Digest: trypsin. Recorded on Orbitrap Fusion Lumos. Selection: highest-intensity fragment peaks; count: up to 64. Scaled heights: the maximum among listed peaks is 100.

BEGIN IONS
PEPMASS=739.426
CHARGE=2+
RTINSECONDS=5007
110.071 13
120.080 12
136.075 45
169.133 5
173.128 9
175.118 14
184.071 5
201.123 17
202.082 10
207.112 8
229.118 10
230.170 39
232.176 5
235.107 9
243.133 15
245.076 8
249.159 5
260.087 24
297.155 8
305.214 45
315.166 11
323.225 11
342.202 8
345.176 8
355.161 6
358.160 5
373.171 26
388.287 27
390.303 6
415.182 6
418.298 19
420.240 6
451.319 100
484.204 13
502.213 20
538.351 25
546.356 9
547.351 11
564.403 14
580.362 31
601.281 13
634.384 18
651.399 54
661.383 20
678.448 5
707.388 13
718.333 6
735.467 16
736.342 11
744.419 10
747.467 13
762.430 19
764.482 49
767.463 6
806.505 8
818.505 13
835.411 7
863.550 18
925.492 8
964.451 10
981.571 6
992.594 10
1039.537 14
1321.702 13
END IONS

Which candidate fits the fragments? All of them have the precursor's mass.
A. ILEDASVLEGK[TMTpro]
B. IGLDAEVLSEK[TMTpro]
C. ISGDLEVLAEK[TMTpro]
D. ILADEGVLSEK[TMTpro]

ISGDLEVLAEK[TMTpro], labeled C. How many b and y ions match? 1 for A, 2 for B, 8 for C and 2 for D.

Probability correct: 99%
Peak assignments:
y1: 451.319
y2: 580.362
y3: 651.399
y4: 764.482
y5: 863.550
y6: 992.594
b2: 201.123
b4: 373.171
b4-H2O: 355.161
a2: 173.128
a4: 345.176
internal SGD: 260.087
internal LEV: 342.202
internal DLE: 358.160
internal GDLE: 415.182
intact tag: 305.214